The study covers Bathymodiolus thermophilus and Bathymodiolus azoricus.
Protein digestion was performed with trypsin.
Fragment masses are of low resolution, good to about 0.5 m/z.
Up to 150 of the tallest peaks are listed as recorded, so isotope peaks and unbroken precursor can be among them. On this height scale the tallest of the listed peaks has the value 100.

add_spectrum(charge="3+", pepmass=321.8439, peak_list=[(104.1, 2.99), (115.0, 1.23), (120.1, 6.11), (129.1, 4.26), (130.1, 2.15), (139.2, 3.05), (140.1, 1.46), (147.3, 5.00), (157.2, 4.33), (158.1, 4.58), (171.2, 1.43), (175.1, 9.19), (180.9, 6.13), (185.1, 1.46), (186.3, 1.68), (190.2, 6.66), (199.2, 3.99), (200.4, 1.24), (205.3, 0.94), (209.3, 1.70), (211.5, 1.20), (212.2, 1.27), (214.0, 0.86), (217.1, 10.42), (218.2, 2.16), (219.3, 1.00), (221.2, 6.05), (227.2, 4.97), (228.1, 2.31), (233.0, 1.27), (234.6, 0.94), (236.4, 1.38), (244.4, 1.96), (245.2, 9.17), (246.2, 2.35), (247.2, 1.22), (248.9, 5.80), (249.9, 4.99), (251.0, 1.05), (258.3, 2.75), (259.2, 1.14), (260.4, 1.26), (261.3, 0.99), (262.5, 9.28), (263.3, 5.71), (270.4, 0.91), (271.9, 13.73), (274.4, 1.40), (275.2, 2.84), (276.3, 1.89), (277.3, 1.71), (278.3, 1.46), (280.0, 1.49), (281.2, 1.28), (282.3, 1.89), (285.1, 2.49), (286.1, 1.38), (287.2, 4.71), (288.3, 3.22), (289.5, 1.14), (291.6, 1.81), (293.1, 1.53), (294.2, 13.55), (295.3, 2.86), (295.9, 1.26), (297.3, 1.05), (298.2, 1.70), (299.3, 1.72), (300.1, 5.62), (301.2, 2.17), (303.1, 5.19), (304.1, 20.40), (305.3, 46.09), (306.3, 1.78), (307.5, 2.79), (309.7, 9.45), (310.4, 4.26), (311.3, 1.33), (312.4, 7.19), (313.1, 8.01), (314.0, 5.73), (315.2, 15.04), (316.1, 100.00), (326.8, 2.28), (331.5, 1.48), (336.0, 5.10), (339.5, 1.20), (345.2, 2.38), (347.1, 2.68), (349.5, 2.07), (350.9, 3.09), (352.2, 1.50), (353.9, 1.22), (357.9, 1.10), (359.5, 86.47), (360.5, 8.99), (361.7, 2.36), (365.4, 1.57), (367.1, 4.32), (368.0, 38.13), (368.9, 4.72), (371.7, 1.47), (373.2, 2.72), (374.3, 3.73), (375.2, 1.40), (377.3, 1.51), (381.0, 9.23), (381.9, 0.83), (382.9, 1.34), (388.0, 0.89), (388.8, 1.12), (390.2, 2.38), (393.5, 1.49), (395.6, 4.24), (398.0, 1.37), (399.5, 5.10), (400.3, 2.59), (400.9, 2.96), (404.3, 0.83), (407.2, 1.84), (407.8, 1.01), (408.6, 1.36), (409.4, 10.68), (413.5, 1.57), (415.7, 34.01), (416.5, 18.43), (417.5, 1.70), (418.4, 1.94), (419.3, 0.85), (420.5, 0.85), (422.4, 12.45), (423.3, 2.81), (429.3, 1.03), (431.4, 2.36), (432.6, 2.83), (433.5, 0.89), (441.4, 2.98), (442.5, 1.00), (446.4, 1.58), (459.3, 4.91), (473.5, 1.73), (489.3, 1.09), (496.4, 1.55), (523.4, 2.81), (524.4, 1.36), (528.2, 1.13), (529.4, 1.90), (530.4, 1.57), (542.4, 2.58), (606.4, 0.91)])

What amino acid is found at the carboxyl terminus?
Lysine, K.

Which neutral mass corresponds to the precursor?
Multiplying (m/z − 1.00728) by 3 gives a neutral mass of 962.510 Da.

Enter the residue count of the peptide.
It has 8 residues.

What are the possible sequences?
RHFTFAGK (confidence 0.99)

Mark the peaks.
120.1 [imm(F)], 262.5 [y5(2+)], 271.9 [b4(2+)], 275.2 [y3], 294.2 [b2], 316.1 [precursor-H2O(3+)], 381.0 [b6(2+)], 409.4 [b7(2+)], 422.4 [y4]

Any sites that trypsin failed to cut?
The missed-cleavage count is 1, with no cut after R1.

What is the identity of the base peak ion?
The m/z 316.1 peak is precursor-H2O(3+), meaning the whole peptide after loss of water.

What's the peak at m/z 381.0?
It is b6(2+) at m/z 381.0: the first 6 residues (RHFTFA), charge 2+.